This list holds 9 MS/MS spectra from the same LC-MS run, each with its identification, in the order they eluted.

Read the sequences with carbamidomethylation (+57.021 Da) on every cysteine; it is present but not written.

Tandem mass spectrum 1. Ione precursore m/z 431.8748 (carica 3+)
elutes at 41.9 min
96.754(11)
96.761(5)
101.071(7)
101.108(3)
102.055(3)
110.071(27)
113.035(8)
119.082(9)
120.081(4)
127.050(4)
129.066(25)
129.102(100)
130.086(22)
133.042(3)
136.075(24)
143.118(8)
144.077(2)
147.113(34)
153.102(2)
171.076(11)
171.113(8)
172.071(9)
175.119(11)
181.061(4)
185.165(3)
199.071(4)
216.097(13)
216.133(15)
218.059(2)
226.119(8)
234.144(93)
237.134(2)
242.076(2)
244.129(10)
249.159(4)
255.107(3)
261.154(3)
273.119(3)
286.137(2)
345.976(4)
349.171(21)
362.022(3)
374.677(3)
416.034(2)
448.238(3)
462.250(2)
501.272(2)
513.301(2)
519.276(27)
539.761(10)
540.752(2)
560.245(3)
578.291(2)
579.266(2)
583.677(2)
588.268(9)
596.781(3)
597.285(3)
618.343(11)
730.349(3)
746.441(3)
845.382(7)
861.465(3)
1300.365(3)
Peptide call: TNGCDKVGIDSK
Conf.: 99%
Other possibilities: none
Ions assigned: 129.102 = y1-H2O; 234.144 = y2; 147.113 = y1; 519.276 = y5; 130.086 = y1-NH3; 349.171 = y3; 216.133 = y2-H2O; 216.097 = b2; 618.343 = y6; 539.761 = y10^2; 244.129 = DK internal; 172.071 = NG internal; 588.268 = y11-NH3^2; 171.113 = GI internal; 143.118 = GI-CO internal; 199.071 = b2-NH3; 746.441 = y7; 273.119 = b3; 861.465 = y8; 101.108 = immonium K; 597.285 = y11^2+i; 596.781 = y11^2; 255.107 = b3-H2O; 133.042 = immonium C(cam); 462.250 = y4; 286.137 = GID internal; 144.077 = NG-CO internal; 218.059 = GC internal

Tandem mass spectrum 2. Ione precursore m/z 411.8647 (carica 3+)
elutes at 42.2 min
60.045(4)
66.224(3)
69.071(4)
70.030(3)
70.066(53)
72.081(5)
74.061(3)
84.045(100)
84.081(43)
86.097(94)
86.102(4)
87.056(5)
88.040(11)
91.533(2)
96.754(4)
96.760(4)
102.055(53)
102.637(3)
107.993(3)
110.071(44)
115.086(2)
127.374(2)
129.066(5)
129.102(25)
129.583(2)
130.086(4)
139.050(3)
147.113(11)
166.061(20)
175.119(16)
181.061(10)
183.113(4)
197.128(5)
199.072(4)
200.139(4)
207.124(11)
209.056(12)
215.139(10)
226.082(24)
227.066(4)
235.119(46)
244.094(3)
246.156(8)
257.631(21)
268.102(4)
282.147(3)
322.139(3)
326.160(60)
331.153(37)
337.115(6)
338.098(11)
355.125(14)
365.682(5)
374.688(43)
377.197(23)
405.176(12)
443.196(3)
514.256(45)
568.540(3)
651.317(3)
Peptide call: ENELPHHMAR
Conf.: 99%
Other possibilities: none
Ions assigned: 84.045 = immonium E-H2O; 86.097 = immonium L/I; 326.160 = y5^2; 70.066 = immonium P; 102.055 = a1; 235.119 = PH internal; 514.256 = y4; 110.071 = immonium H; 374.688 = y6^2; 226.082 = b2-H2O; 377.197 = y3; 257.631 = y4^2; 175.119 = y1; 355.125 = b3-H2O; 207.124 = PH-CO internal; 246.156 = y2; 87.056 = immonium N; 227.066 = b2-NH3; 244.094 = b2; 651.317 = y5

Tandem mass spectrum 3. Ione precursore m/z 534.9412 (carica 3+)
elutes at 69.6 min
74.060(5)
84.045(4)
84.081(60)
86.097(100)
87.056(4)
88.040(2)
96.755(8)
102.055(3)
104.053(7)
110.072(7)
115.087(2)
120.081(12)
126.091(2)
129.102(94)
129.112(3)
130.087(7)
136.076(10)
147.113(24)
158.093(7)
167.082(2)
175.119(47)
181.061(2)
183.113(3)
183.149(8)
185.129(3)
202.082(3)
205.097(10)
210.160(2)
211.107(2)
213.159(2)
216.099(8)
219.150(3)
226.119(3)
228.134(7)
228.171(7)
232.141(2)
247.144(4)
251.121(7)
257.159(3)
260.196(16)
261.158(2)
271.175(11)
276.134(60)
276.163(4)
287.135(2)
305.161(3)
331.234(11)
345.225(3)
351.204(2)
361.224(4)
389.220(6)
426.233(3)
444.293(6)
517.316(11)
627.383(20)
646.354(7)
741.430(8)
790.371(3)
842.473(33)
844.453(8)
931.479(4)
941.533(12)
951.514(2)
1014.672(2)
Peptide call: INSNDKSPTSDVIGR
Conf.: 99%
Other possibilities: none
Ions assigned: 86.097 = immonium L/I; 84.081 = immonium K-NH3; 175.119 = y1; 844.453 = y8; 646.354 = y6; 158.093 = y1-NH3; 228.134 = b2; 444.293 = y4; 74.060 = immonium T; 931.479 = y9; 87.056 = immonium N; 129.112 = immonium R; 345.225 = y3; 88.040 = immonium D; 232.141 = y2; 211.107 = b2-NH3

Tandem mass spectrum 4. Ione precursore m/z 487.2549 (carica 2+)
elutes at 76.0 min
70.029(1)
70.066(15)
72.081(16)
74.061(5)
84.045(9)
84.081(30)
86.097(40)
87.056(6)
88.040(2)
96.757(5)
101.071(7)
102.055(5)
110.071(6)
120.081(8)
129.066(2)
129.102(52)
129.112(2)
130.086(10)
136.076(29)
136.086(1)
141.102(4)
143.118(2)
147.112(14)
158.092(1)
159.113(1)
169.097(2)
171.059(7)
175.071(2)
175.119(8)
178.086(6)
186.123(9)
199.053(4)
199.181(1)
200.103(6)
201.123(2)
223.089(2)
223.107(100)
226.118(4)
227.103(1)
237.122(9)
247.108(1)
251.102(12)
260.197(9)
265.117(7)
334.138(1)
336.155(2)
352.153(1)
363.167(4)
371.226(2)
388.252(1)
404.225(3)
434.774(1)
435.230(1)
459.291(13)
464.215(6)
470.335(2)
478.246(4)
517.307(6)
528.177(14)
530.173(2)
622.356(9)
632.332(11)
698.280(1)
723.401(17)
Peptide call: SYTYAQIK
Conf.: 99%
Other possibilities: none
Ions assigned: 223.107 = a2; 129.102 = y1-H2O; 86.097 = immonium L/I; 84.081 = immonium K-NH3; 136.076 = immonium Y; 723.401 = y6; 147.112 = y1; 459.291 = y4; 251.102 = b2; 130.086 = y1-NH3; 622.356 = y5; 84.045 = immonium Q-NH3; 260.197 = y2; 237.122 = YT-CO internal; 101.071 = immonium Q; 265.117 = YT internal; 464.215 = TYAQ internal; 200.103 = AQ internal; 74.061 = immonium T; 478.246 = p-H2O^2; 363.167 = YAQ internal; 336.155 = TYA internal; 371.226 = y3-NH3; 334.138 = b3-H2O; 352.153 = b3; 388.252 = y3; 247.108 = YT-H2O internal

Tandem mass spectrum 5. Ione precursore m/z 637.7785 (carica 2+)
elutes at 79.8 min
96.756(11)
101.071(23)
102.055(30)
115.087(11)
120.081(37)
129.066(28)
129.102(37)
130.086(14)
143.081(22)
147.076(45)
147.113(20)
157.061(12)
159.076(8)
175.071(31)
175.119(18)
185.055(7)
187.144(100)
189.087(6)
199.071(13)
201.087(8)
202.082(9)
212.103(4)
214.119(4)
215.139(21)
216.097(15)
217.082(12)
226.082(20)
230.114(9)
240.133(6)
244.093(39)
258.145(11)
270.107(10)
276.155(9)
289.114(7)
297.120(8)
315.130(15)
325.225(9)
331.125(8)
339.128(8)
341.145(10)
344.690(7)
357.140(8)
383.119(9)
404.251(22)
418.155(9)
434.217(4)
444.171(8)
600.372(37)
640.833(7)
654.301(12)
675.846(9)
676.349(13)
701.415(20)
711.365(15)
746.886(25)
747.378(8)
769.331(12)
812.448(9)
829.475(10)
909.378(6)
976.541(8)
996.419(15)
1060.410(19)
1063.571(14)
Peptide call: TLSGM(+15.99)DGYCVR
Conf.: 99%
Other possibilities: none
Ions assigned: 187.144 = a2; 215.139 = b2; 1060.410 = y9; 175.119 = y1; 996.419 = y9-CH4SO; 769.331 = y6; 654.301 = y5; 434.217 = y3

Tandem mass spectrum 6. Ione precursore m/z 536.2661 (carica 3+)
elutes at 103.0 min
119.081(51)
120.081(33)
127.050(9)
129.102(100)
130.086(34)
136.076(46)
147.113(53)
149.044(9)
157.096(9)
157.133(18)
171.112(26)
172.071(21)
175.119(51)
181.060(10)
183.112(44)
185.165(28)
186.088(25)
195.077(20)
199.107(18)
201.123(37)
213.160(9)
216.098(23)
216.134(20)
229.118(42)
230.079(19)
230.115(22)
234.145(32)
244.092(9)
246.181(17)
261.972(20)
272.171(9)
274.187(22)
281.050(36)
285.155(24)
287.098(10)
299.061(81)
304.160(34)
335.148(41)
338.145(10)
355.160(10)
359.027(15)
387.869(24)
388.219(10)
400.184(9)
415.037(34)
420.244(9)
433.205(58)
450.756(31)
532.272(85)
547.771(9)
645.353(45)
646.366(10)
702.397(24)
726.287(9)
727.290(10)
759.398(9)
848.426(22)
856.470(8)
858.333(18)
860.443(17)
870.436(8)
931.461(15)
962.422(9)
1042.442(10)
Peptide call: LDNGLVM(+15.99)GHAYSVSK
Conf.: 99%
Other possibilities: none
Ions assigned: 129.102 = y1-H2O; 147.113 = y1; 136.076 = immonium Y; 229.118 = b2; 201.123 = a2; 130.086 = y1-NH3; 234.145 = y2; 848.426 = y8; 216.134 = y2-H2O; 931.461 = y9-CH4SO; 400.184 = b4; 547.771 = y10^2; 420.244 = y4

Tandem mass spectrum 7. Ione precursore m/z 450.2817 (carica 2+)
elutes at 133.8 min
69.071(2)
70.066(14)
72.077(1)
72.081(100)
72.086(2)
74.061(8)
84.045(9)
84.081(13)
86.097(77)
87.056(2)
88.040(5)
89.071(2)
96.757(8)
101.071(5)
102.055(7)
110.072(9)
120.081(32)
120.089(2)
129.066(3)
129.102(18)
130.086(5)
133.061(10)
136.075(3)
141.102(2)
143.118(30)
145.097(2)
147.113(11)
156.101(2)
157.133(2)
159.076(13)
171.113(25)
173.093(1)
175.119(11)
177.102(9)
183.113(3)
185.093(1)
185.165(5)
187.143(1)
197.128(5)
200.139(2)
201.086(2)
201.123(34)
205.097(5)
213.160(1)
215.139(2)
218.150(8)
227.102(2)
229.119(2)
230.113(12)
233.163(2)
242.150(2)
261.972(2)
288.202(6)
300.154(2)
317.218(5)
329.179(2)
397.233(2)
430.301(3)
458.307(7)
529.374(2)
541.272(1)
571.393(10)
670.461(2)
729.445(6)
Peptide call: VAAEVLGIK
Conf.: 99%
Other possibilities: none
Ions assigned: 72.081 = immonium V; 86.097 = immonium L/I; 201.123 = EV-CO internal; 143.118 = a2; 171.113 = b2; 129.102 = y1-H2O; 84.081 = immonium K-NH3; 147.113 = y1; 84.045 = immonium E-H2O; 102.055 = immonium E; 729.445 = y7; 185.165 = VL-CO internal; 130.086 = y1-NH3; 317.218 = y3; 430.301 = y4; 229.119 = EV internal; 242.150 = b3; 201.086 = AE internal; 529.374 = y5; 300.154 = AEV internal; 213.160 = VL internal; 173.093 = AE-CO internal

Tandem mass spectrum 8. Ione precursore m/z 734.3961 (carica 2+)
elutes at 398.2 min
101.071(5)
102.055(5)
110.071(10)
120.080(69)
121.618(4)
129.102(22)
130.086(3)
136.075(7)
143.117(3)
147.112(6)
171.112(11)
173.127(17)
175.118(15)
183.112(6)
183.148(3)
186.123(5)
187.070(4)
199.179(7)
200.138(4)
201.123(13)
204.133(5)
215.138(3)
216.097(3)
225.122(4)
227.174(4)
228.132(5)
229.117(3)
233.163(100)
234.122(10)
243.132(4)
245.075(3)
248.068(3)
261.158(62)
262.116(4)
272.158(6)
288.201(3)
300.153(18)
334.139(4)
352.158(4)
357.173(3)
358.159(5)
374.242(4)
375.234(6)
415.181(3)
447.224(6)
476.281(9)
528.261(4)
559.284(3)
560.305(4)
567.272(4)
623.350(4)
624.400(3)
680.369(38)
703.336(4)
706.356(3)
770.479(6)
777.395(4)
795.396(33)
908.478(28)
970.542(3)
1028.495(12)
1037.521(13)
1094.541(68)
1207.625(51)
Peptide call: FIIGELDGFTSIR
Conf.: 99%
Other possibilities: none
Ions assigned: 233.163 = a2; 120.080 = immonium F; 1094.541 = y10; 261.158 = b2; 1207.625 = y11; 680.369 = y6; 795.396 = y7; 908.478 = y8; 300.153 = IGE internal; 173.127 = SI-CO internal; 175.118 = y1; 1037.521 = y9; 201.123 = SI internal; 171.112 = IG internal; 476.281 = y4; 199.179 = II-CO internal; 183.112 = SI-H2O internal; 375.234 = y3; 358.159 = ELD internal; 102.055 = immonium E; 225.122 = EL-H2O internal; 227.174 = II internal; 187.070 = GE internal; 623.350 = y5; 560.305 = b5; 374.242 = b3; 243.132 = EL internal; 288.201 = y2; 143.117 = IG-CO internal; 215.138 = EL-CO internal; 415.181 = GELD internal; 229.117 = LD internal

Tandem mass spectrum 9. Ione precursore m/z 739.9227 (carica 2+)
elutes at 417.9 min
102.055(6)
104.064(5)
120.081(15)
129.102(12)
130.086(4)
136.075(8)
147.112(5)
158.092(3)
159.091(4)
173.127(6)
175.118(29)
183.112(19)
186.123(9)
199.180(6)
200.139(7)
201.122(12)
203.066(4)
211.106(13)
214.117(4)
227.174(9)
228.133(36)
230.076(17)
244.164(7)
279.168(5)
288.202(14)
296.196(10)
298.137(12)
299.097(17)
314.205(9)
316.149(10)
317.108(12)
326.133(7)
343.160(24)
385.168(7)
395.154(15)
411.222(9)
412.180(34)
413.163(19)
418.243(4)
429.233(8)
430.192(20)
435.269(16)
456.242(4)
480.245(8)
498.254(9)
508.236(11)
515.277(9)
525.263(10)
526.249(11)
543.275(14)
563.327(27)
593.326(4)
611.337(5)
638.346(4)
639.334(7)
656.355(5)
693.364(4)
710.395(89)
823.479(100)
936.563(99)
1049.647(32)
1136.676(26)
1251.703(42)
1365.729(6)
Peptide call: LNDSLLLFQFLR
Conf.: 99%
Other possibilities: none
Ions assigned: 823.479 = y6; 936.563 = y7; 710.395 = y5; 1251.703 = y10; 228.133 = b2; 412.180 = b4-H2O; 1049.647 = y8; 175.118 = y1; 563.327 = y4; 1136.676 = y9; 343.160 = b3; 430.192 = b4; 413.163 = b4-NH3; 183.112 = SL-H2O internal; 299.097 = NDS-H2O internal; 230.076 = ND internal; 435.269 = y3; 120.081 = immonium F; 543.275 = b5; 288.202 = y2; 211.106 = b2-NH3; 298.137 = DSL-H2O internal; 201.122 = SL internal; 317.108 = NDS internal; 526.249 = b5-NH3; 296.196 = SLL-H2O internal; 525.263 = b5-H2O; 316.149 = DSL internal; 227.174 = LL internal; 314.205 = SLL internal; 515.277 = a5; 429.233 = DSLL internal; 326.133 = b3-NH3; 200.139 = a2; 639.334 = b6-NH3; 199.180 = LL-CO internal; 173.127 = SL-CO internal; 656.355 = b6; 418.243 = y3-NH3; 693.364 = y5-NH3; 203.066 = DS internal; 638.346 = b6-H2O; 158.092 = y1-NH3

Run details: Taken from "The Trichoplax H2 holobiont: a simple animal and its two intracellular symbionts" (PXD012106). The sample under study is from Trichoplax sp. H2. The sample: material: whole animals. Digestion protease: trypsin. Instrument = Q Exactive; fragmentation = HCD.